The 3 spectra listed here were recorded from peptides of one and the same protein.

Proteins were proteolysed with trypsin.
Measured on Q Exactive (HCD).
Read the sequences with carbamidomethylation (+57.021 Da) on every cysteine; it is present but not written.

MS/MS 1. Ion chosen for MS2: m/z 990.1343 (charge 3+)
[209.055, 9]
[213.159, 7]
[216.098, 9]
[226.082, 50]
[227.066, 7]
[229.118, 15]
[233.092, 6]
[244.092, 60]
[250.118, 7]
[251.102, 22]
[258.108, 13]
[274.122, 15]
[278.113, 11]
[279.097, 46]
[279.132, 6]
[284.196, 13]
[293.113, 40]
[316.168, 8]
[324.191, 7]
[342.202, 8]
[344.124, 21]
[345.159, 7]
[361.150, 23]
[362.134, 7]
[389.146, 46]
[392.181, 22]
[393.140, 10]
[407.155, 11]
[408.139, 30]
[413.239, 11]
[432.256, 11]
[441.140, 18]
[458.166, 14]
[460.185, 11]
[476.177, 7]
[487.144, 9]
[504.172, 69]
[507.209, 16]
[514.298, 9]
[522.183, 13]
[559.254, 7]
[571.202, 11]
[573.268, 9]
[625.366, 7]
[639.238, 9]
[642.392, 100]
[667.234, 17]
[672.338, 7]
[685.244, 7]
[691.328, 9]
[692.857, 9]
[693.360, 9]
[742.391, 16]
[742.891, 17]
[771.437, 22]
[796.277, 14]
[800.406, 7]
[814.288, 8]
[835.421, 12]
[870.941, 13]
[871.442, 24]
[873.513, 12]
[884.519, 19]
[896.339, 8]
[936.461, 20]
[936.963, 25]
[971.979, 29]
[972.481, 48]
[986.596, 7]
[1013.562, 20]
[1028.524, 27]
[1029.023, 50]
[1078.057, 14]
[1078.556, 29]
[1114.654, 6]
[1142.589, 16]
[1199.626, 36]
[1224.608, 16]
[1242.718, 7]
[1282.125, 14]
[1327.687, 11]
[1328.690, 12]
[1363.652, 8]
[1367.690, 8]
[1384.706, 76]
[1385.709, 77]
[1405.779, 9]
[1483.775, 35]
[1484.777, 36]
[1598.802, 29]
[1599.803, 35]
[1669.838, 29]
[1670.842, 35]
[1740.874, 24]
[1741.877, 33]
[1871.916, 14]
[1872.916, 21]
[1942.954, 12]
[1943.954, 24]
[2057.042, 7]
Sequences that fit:
1) ENYDYEVIAMAADVGQGEELEPLREK (prob. 0.99)
Fragment annotation: 213.16 VI internal | 216.10 a2 | 226.08 b2-H2O | 227.07 b2-NH3 | 229.12 EV internal | 244.09 b2 | 250.12 NY-CO internal | 251.10 YD-CO internal | 258.11 AAD internal | 274.12 AMA internal | 278.11 NY internal | 279.10 YD internal | 284.20 VIA internal | 293.11 YE internal | 316.17 IAM internal | 324.19 EVI-H2O internal | 342.20 EVI internal | 345.16 AMAA internal | 389.15 b3-H2O | 392.18 YEV internal | 393.14 NYD internal | 407.16 b3 | 408.14 DYE internal | 413.24 EVIA internal | 432.26 y3 | 504.17 b4-H2O | 507.21 DYEV internal | 522.18 b4 | 571.20 YDYE internal | 625.37 y5-NH3 | 642.39 y5 | 667.23 b5-H2O | 685.24 b5 | 692.86 y12++ | 693.36 y12++ isotope | 742.39 y13++ | 742.89 y13++ isotope | 771.44 y6 | 796.28 b6-H2O | 814.29 b6 | 835.42 y15++ | 870.94 y16++ | 871.44 y16++ isotope | 884.52 y7 | 896.34 b7-NH3 | 936.46 y17++ | 936.96 y17++ isotope | 971.98 y18++ | 972.48 y18++ isotope | 1013.56 y8 | 1028.52 y19++ | 1029.02 y19++ isotope | 1078.06 y20++ | 1078.56 y20++ isotope | 1199.63 y10 | 1327.69 y11 | 1328.69 y11 isotope | 1367.69 y12-NH3 | 1384.71 y12 | 1385.71 y12 isotope | 1483.78 y13 | 1484.78 y13 isotope | 1598.80 y14 | 1599.80 y14 isotope | 1669.84 y15 | 1670.84 y15 isotope | 1740.87 y16 | 1741.88 y16 isotope | 1871.92 y17 | 1872.92 y17 isotope | 1942.95 y18 | 1943.95 y18 isotope

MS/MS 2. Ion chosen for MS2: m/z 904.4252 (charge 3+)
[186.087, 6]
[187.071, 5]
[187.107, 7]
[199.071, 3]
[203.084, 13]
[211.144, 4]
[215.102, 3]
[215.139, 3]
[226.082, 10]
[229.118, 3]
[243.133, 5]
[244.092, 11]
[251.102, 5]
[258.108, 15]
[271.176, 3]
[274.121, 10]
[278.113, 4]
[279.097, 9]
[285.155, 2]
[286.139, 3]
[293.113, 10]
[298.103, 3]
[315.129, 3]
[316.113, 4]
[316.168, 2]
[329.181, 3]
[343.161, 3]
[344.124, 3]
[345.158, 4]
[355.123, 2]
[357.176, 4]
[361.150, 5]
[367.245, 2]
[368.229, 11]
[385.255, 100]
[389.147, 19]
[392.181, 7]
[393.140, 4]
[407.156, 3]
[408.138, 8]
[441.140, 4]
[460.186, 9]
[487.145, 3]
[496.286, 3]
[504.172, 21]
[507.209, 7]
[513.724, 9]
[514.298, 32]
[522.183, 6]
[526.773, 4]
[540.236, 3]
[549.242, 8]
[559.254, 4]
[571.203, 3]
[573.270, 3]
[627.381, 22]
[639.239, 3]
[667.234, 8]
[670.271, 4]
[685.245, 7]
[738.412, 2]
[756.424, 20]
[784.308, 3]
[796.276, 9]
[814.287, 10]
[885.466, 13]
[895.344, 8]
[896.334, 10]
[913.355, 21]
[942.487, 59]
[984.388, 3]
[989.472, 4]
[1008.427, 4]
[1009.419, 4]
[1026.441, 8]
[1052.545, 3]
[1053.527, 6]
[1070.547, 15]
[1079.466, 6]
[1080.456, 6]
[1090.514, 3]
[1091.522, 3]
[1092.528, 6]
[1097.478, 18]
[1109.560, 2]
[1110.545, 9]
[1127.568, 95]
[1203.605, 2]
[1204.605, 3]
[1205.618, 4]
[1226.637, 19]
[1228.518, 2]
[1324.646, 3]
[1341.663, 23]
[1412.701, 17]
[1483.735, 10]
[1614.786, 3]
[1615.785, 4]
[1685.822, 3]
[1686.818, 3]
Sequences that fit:
1) ENYDYEVIAMAADVGQGEELEPLR (prob. 0.99)
Fragment annotation: 186.09 GQ internal | 187.07 AD internal | 187.11 DV-CO internal | 203.08 AM internal | 211.14 PL internal | 215.10 DV internal | 215.14 EL-CO internal | 226.08 b2-H2O | 229.12 EV internal | 243.13 EL internal | 244.09 b2 | 251.10 YD-CO internal | 258.11 AAD internal | 271.18 y2-NH3 | 274.12 AMA internal | 278.11 NY internal | 279.10 YD internal | 285.16 VGQ internal | 286.14 ADV internal | 293.11 YE internal | 298.10 GEE-H2O internal | 315.13 QGE internal | 316.11 GEE internal | 316.17 IAM internal | 343.16 ADVG internal | 345.16 AMAA internal | 357.18 AADV internal | 367.25 y3-H2O | 368.23 y3-NH3 | 385.26 y3 | 389.15 b3-H2O | 392.18 YEV internal | 393.14 NYD internal | 407.16 b3 | 408.14 DYE internal | 496.29 y4-H2O | 504.17 b4-H2O | 507.21 DYEV internal | 514.30 y4 | 522.18 b4 | 526.77 y9-H2O++ | 571.20 YDYE internal | 627.38 y5 | 667.23 b5-H2O | 685.25 b5 | 738.41 y6-H2O | 756.42 y6 | 796.28 b6-H2O | 814.29 b6 | 885.47 y7 | 895.34 b7-H2O | 896.33 b7-NH3 | 913.36 b7 | 942.49 y8 | 1008.43 b8-H2O | 1009.42 b8-NH3 | 1026.44 b8 | 1052.55 y9-H2O | 1053.53 y9-NH3 | 1070.55 y9 | 1079.47 b9-H2O | 1080.46 b9-NH3 | 1097.48 b9 | 1109.56 y10-H2O | 1110.55 y10-NH3 | 1127.57 y10 | 1226.64 y11 | 1228.52 b10 | 1324.65 y12-NH3 | 1341.66 y12 | 1412.70 y13 | 1483.74 y14 | 1614.79 y15 | 1615.79 y15 isotope | 1685.82 y16 | 1686.82 y16 isotope

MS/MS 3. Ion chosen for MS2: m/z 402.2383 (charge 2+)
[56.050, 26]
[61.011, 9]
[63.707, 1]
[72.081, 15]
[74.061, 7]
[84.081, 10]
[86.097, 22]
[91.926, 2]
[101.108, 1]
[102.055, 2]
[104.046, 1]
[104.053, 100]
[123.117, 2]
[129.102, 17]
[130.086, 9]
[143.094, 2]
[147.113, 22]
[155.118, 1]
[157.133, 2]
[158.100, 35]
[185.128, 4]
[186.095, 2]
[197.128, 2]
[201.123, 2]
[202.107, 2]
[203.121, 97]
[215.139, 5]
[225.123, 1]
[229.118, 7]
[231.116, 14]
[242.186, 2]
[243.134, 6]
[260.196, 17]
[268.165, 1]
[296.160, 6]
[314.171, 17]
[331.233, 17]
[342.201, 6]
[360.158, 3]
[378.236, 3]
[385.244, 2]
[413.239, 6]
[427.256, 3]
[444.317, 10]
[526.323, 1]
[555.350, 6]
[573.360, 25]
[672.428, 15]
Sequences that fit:
1) MVEIALK (prob. 0.99)
Fragment annotation: 72.08 V immonium | 84.08 K-NH3 immonium | 86.10 L/I immonium | 101.11 K immonium | 102.06 E immonium | 104.05 M immonium | 129.10 y1-H2O | 130.09 y1-NH3 | 147.11 y1 | 157.13 IA-CO internal | 185.13 IA internal | 201.12 VE-CO internal | 203.12 a2 | 215.14 EI-CO internal | 225.12 EI-H2O internal | 229.12 VE internal | 231.12 b2 | 242.19 y2-H2O | 243.13 EI internal | 260.20 y2 | 296.16 EIA-H2O internal | 314.17 EIA internal | 331.23 y3 | 342.20 VEI internal | 360.16 b3 | 413.24 VEIA internal | 427.26 EIAL internal | 444.32 y4 | 555.35 y5-H2O | 573.36 y5 | 672.43 y6

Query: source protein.
Argininosuccinate synthase (argG, A3DBU1, Acetivibrio thermocellus).

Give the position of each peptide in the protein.
ENYDYEVIAMAADVGQGEELEPLR (26-49), ENYDYEVIAMAADVGQGEELEPLREK (26-51), MVEIALK (103-109).

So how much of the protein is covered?
Together they cover 33 out of 405 residues (8%).